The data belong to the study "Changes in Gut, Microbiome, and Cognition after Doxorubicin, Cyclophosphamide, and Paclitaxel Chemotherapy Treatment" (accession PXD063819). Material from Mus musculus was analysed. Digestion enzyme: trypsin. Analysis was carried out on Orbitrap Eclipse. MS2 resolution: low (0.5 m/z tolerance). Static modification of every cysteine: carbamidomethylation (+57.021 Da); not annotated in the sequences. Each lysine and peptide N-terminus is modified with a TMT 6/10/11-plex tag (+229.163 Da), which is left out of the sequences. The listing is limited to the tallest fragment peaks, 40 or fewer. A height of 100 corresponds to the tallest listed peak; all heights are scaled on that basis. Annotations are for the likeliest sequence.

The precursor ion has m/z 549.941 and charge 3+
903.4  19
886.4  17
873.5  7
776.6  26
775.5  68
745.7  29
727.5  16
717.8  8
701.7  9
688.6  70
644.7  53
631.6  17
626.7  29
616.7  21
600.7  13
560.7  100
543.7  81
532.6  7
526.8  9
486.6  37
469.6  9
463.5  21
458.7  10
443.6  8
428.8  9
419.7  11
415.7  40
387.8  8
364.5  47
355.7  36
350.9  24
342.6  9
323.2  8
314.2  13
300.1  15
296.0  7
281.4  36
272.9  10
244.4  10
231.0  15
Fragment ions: 443.6 is y8-H2O++, 463.5 is y3, 469.6 is b3-NH3, 486.6 is b3, 543.7 is b4, 560.7 is y4, 626.7 is b5-H2O, 631.6 is y5, 644.7 is b5, 688.6 is y6, 745.7 is b6
Ranking:
1) GQAGTTQSGAPCQR, 99%
Calculated monoisotopic mass: 1646.7998 Da
Cleavages seen: 8 of 13
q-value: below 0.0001
Protein match: Coagulation factor XII (F12, Q80YC5)
Neutral mass: 1646.801 Da